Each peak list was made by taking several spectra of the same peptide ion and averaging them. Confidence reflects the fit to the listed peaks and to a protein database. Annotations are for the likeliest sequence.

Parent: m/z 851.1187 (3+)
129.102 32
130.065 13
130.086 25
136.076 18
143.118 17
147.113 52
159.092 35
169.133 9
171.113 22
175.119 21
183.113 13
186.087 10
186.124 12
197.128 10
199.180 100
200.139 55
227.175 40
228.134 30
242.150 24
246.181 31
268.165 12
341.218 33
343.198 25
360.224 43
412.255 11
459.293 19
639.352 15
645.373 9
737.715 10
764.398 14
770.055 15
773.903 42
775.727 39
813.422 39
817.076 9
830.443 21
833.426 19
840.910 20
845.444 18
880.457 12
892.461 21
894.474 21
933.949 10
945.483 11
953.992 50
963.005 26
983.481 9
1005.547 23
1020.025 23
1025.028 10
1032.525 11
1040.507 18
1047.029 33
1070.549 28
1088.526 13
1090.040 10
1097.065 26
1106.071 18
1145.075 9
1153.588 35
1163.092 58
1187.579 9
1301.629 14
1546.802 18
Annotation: y1-18 = 129.102 | y1-17 = 130.086 | y1 = 147.113 | immonium W = 159.092 | int NA = 186.087 | a2 = 199.180 | int IN-28 = 200.139 | b2 = 227.175 | int IN = 228.134 | int QL = 242.150 | y2 = 246.181 | int LPG = 268.165 | b3 = 341.218 | y3-17 = 343.198 | y3 = 360.224 | b4 = 412.255 | y4 = 459.293 | y10^2 = 639.352 | y5 = 645.373 | y19^3 = 737.715 | b7 = 764.398 | y13^2 = 773.903 | y20^3 = 775.727 | y21^3 = 813.422 | y14^2 = 830.443 | precursor-17^3 = 845.444 | b16^2 = 880.457 | b8 = 892.461 | y15^2 = 894.474 | b17-17^2 = 945.483 | b17^2 = 953.992 | y16^2 = 963.005 | b9 = 1005.547 | y17^2 = 1020.025 | b18^2 = 1047.029 | y18^2 = 1070.549 | y19-18^2 = 1097.065 | y19^2 = 1106.071 | b20-17^2 = 1145.075 | b20^2 = 1153.588 | y20^2 = 1163.092 | y13 = 1546.802
Top hit: IINATNHQLPGDRESLFWVNVK
Estimated confidence: high
Theoretical neutral mass: 2550.3343 Da; Matched intensity: 80%; Bond coverage: 16 of 21; Order not shown by the fragments: P10-D12, R13-L16

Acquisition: Species sampled: Escherichia coli. MS2 fragmentation method: HCD.